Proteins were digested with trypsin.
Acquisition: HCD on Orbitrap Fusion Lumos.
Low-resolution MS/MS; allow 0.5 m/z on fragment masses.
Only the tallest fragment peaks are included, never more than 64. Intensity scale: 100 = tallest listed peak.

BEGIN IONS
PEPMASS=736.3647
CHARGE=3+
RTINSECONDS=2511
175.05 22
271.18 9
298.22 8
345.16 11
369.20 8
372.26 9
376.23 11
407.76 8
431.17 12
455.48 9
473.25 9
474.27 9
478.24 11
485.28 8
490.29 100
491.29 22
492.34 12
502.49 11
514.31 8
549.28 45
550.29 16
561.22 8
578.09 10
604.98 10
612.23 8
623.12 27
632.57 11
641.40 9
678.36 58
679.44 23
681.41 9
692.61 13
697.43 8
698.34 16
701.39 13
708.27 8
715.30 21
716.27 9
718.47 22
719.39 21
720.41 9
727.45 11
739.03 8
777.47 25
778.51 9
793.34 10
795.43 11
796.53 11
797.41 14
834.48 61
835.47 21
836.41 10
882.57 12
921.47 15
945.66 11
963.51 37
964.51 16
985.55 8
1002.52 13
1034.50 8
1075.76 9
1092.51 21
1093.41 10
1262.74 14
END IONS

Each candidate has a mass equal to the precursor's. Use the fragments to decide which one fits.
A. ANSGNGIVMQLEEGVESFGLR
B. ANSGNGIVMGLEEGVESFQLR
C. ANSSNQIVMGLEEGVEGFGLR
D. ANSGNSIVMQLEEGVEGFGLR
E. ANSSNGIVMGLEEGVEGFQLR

It is C, ANSSNQIVMGLEEGVEGFGLR. How many b and y ions match? 6 for A, 3 for B, 15 for C, 11 for D and 3 for E.

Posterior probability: 99%
Fragment annotation:
y1 175.05
y3 345.16
y4 492.34
y5 549.28
y6 678.36
y7 777.47
y8 834.48
y9 963.51
y10 1092.51
y12 1262.74
b7 715.30
b10 1002.52
y2-NH3 271.18
b7-NH3 698.34
b8-NH3 797.41
b5 or y4-H2O 474.27
b12^2+ or y12-H2O^2+ 623.12
y5 isotope 550.29
y6 isotope 679.44
b7 isotope 716.27
y7 isotope 778.51
y8 isotope 835.47
y9 isotope 964.51
y10 isotope 1093.41